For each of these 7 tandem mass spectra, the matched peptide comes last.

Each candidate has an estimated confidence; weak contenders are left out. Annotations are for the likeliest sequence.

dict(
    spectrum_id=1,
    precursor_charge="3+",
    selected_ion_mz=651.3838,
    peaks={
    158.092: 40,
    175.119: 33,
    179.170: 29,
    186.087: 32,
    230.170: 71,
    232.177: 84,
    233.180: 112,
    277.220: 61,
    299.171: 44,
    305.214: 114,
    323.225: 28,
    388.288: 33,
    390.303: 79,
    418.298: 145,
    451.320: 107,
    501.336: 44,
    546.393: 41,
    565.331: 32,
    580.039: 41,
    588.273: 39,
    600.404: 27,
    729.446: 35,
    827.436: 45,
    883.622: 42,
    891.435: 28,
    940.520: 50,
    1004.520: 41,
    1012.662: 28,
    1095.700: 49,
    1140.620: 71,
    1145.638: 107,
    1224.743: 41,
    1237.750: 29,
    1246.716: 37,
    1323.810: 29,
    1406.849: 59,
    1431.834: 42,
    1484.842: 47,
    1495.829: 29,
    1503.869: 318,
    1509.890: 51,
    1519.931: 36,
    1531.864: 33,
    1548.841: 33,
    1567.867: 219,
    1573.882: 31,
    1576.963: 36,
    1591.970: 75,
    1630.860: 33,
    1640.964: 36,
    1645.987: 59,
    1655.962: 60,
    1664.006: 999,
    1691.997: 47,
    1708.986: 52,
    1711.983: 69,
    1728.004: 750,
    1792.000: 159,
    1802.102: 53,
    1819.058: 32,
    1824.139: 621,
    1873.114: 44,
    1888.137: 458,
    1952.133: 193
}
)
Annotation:
  451.320 y1 +K[TMTpro]
  883.622 y2 +K[TMTpro]
  1012.662 y3 +E
  418.298 b1 +[TMTpro]-L
  565.331 b2 +M[Oxidation]
  1095.700 y4-CH4SO
  1224.743 y5-CH4SO
  1323.810 y6-CH4SO
  501.336 b2-CH4SO
  600.404 b3-CH4SO
  729.446 b4-CH4SO
  390.303 a1
  1952.133 p
  305.214 whole tag
Top candidate: [TMTpro]-LM[Oxidation]VEM[Oxidation]EK[TMTpro]K[TMTpro]
Chance of being right: 0.90
Could also be: none close
Protein: Creatine kinase M-type (CKM, A0A9F2QYM1)

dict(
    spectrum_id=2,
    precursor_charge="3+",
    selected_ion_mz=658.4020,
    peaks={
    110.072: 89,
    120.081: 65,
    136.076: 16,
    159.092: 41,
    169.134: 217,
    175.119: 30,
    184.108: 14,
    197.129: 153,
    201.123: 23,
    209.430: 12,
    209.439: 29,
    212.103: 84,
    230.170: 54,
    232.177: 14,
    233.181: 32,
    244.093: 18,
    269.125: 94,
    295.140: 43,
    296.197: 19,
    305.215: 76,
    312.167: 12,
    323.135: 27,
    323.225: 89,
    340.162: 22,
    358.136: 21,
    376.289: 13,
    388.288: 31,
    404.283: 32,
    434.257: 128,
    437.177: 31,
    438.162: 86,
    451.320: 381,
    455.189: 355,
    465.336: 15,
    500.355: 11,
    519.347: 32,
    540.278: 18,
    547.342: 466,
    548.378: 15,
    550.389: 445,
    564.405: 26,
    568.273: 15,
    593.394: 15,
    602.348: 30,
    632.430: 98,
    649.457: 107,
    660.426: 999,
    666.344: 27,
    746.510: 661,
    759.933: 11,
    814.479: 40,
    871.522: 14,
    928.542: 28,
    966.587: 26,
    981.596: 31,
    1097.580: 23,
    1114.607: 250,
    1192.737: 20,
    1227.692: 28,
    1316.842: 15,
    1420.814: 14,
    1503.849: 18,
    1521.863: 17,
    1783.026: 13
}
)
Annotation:
  451.320 y1 +K[TMTpro]
  550.389 y2 +V
  649.457 y3 +V
  746.510 y4 +P
  434.257 b1 +[TMTpro]-E
  547.342 b2 +L
  660.426 b3 +I
  871.522 b5 +PN
  928.542 b6 +G
  1114.607 b8 +AD
  1227.692 b9 +I
  1097.580 b8-NH3
  519.347 a2
  632.430 a3
  169.134 int(PV-CO)
  184.108 int(PN-CO)
  197.129 int(PV)
  212.103 int(PN)
  244.093 int(GAD)
  269.125 int(PNG)
  296.197 int(PVV)
  340.162 int(PNGA)
  358.136 int(NGAD)
  455.189 int(PNGAD)
  568.273 int(PNGADI)
  305.215 whole tag
Top candidate: [TMTpro]-ELIPNGADIPVVK[TMTpro]
Chance of being right: 0.99
Could also be: none close
Protein: HECT-type E3 ubiquitin transferase (LOC103055317, A0A9F2R4T3)

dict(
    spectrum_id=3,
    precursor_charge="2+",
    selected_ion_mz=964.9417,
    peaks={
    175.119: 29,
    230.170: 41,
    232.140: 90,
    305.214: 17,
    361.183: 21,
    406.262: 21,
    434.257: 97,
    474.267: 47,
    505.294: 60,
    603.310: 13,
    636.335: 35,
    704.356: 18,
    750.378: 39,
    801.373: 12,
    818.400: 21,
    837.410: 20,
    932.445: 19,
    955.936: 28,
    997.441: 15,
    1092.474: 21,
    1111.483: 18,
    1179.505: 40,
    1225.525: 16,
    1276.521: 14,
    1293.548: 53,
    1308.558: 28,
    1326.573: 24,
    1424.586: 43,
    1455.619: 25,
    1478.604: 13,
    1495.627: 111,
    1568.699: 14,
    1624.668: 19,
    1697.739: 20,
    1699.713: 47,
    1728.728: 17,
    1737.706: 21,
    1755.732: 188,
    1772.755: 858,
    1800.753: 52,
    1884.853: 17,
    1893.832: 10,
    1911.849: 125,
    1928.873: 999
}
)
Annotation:
  175.119 y1 +R
  232.140 y2 +G
  361.183 y3 +E
  474.267 y4 +I
  603.310 y5 +E
  704.356 y6 +T
  818.400 y7 +N
  932.445 y8 +N
  1092.474 y9 +C[Carbamidomethyl]
  1179.505 y10 +S
  1293.548 y11 +N
  1424.586 y12 +M
  1495.627 y13 +A
  434.257 b1 +[TMTpro]-E
  505.294 b2 +A
  636.335 b3 +M
  750.378 b4 +N
  837.410 b5 +S
  997.441 b6 +C[Carbamidomethyl]
  1111.483 b7 +N
  1225.525 b8 +N
  1326.573 b9 +T
  1455.619 b10 +E
  1568.699 b11 +I
  1697.739 b12 +E
  801.373 y7-NH3
  1276.521 y11-NH3
  1478.604 y13-NH3
  1308.558 b9-H2O
  406.262 a1
  955.936 p-H2O(2+)
  1928.873 p
  305.214 whole tag
Top candidate: [TMTpro]-EAMNSC[Carbamidomethyl]NNTEIEGR
Chance of being right: 0.99
Could also be: none close
Protein: Nucleolin (NCL, A0A9F5ITY6)

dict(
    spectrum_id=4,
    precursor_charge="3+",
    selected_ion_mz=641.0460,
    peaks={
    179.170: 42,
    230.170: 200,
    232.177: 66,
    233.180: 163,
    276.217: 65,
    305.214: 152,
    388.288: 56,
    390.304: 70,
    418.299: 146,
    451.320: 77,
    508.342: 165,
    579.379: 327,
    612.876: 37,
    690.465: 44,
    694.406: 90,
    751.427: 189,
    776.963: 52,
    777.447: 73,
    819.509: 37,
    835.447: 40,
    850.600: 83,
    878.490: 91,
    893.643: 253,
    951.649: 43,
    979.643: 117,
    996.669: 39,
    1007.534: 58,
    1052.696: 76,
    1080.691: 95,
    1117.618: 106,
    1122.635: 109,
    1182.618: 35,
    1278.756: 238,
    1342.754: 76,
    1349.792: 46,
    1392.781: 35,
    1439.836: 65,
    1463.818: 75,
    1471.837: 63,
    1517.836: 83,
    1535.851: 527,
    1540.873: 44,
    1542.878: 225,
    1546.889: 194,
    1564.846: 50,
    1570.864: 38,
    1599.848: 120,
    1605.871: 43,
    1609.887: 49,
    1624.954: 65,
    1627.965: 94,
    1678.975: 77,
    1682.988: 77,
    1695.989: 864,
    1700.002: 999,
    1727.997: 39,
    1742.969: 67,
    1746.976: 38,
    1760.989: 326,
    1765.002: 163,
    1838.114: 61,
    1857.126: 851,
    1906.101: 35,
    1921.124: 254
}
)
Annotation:
  451.320 y1 +K[TMTpro]
  508.342 y2 +G
  579.379 y3 +A
  694.406 y4 +D
  418.299 b1 +[TMTpro]-L
  850.600 b2 +K[TMTpro]
  979.643 b3 +E
  1080.691 b4 +T
  1342.754 b6 +M[Oxidation]D
  777.447 y5-CH4SO
  878.490 y6-CH4SO
  1007.534 y7-CH4SO
  1439.836 y8-CH4SO
  1278.756 b6-CH4SO
  1349.792 b7-CH4SO
  390.304 a1
  951.649 a3
  1052.696 a4
  1921.124 p
  305.214 whole tag
Top candidate: [TMTpro]-LK[TMTpro]ETM[Oxidation]DAGK[TMTpro]
Chance of being right: 0.90
Could also be: none close
Protein: Adenylate kinase 3 (AK2, A0A9F2RBZ2)

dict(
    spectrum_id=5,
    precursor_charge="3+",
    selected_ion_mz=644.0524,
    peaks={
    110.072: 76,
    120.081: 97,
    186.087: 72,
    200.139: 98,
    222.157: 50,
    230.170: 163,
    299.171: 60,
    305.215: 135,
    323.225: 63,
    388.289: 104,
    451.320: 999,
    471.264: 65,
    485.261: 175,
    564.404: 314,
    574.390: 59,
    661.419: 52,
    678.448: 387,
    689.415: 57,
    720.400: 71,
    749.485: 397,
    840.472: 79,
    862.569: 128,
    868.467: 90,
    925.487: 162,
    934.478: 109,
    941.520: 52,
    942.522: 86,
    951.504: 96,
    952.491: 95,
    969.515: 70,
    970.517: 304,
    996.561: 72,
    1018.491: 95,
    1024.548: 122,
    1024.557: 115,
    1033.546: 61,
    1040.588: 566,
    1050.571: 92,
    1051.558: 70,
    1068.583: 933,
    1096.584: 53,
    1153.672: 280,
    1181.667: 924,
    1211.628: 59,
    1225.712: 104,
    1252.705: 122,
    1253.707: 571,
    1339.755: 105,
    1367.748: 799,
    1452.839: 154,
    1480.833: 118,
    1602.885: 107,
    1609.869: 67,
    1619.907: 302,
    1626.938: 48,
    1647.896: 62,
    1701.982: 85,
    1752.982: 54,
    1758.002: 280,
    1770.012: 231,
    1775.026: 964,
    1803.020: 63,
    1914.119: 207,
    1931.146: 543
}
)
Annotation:
  451.320 y1 +K[TMTpro]
  564.404 y2 +I
  678.448 y3 +N
  749.485 y4 +A
  862.569 y5 +L
  868.467 b4
  969.515 b5 +T
  485.261 b5(2+)
  1068.583 b6 +V
  1181.667 b7 +L
  1252.705 b8 +A
  661.419 y3-NH3
  720.400 b3-NH3
  951.504 b5-H2O
  952.491 b5-NH3
  1050.571 b6-H2O
  1051.558 b6-NH3
  840.472 a4
  941.520 a5
  1040.588 a6
  1153.672 a7
  299.171 int(LAN)
  120.081 imm. F
  305.215 whole tag
Top candidate: [TMTpro]-REFMTVLANIK[TMTpro]
Chance of being right: 0.99
Could also be: none close
Protein: Laminin subunit alpha-2 (LAMA2, A0A9F5ICV6)

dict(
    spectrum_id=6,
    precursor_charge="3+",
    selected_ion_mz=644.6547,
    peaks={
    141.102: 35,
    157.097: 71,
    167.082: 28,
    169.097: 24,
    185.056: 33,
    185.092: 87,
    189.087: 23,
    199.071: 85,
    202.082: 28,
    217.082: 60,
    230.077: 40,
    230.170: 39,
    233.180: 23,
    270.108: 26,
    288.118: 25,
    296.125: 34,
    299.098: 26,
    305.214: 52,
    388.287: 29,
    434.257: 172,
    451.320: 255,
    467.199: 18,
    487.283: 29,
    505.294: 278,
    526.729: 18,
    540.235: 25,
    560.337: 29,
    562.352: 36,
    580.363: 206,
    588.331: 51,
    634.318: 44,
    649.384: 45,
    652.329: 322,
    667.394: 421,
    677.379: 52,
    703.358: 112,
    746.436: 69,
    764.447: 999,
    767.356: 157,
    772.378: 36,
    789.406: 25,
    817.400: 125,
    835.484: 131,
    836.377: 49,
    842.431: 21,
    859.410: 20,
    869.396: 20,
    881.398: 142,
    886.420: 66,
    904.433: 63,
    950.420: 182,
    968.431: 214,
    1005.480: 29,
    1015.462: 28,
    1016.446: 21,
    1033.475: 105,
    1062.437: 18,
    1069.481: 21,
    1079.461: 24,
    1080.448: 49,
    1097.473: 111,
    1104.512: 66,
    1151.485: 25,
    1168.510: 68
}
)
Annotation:
  451.320 y1 +K[TMTpro]
  580.363 y2 +E
  667.394 y3 +S
  764.447 y4 +P
  835.484 y5 +A
  434.257 b1 +[TMTpro]-E
  505.294 b2 +A
  652.329 b3 +M[Oxidation]
  767.356 b4 +D
  881.398 b5 +N
  968.431 b6 +S
  1097.473 b7 +E
  1168.510 b8 +A
  562.352 y2-H2O
  649.384 y3-H2O
  746.436 y4-H2O
  487.283 b2-H2O
  588.331 b3-CH4SO
  634.318 b3-H2O
  703.358 b4-CH4SO
  817.400 b5-CH4SO
  904.433 b6-CH4SO
  950.420 b6-H2O
  1033.475 b7-CH4SO
  1079.461 b7-H2O
  1080.448 b7-NH3
  1104.512 b8-CH4SO
  1151.485 b8-NH3
  1069.481 a7
  141.102 int(AP-CO)
  157.097 int(PS-CO)
  167.082 int(PS-H2O)
  169.097 int(AP)
  185.092 int(PS)
  189.087 int(SE-CO)
  199.071 int(SE-H2O)
  202.082 int(NS)
  217.082 int(SE)
  230.077 int(DN)
  270.108 int(SEA-H2O)
  288.118 int(SEA)
  305.214 whole tag
Top candidate: [TMTpro]-EAM[Oxidation]DNSEAPSEK[TMTpro]
Chance of being right: 0.99
Could also be: none close
Protein: MICOS complex subunit MIC60 (IMMT, A0A9F2RAL8)

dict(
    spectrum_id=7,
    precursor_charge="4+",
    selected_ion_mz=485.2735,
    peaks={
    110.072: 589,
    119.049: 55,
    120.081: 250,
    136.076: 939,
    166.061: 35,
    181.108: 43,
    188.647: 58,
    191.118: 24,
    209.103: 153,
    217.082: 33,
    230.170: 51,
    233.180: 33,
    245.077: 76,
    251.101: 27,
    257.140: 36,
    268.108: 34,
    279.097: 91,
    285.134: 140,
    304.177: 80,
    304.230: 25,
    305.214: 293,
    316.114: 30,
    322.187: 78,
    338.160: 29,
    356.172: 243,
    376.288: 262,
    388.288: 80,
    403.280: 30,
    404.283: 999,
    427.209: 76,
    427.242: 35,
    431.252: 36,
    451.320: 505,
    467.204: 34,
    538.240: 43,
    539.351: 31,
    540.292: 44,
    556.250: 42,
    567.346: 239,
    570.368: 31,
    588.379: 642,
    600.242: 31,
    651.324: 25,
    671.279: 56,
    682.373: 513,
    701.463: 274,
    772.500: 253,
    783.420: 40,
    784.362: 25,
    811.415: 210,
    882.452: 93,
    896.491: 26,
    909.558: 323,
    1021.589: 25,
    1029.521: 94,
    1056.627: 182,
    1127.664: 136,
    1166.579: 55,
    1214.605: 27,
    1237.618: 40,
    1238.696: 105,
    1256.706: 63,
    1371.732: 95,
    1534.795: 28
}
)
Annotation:
  451.320 y1 +K[TMTpro]
  588.379 y2 +H
  701.463 y3 +L
  772.500 y4 +A
  909.558 y5 +H
  1056.627 y6 +F
  1127.664 y7 +A
  1256.706 y8 +E
  1371.732 y9 +D
  1534.795 y10 +Y
  404.283 b1 +[TMTpro]-V
  567.346 b2 +Y
  682.373 b3 +D
  811.415 b4 +E
  882.452 b5 +A
  1029.521 b6 +F
  1166.579 b7 +H
  1237.618 b8 +A
  570.368 y2-H2O
  1238.696 y8-H2O
  376.288 a1
  539.351 a2
  783.420 a4
  181.108 int(HA-CO)
  209.103 int(HA)
  217.082 int(DE-CO)
  245.077 int(DE)
  251.101 int(YD-CO)
  257.140 int(FH-CO)
  279.097 int(YD)
  285.134 int(FH)
  316.114 int(DEA)
  322.187 int(HAL)
  356.172 int(AFH)
  427.209 int(AFHA)
  110.072 imm. H
  120.081 imm. F
  136.076 imm. Y
  305.214 whole tag
Top candidate: [TMTpro]-VYDEAFHALHK[TMTpro]
Chance of being right: 0.99
Could also be: none close
Protein: Monoglyceride lipase (MGLL, A0A9F2R5H5)

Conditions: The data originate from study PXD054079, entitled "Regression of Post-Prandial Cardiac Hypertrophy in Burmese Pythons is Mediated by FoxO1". Biological source: Python bivittatus. Protease used: trypsin. Spectra were acquired on Q Exactive HF-X. Fragment peaks have been charge-reduced to 1+ wherever their charge could be determined.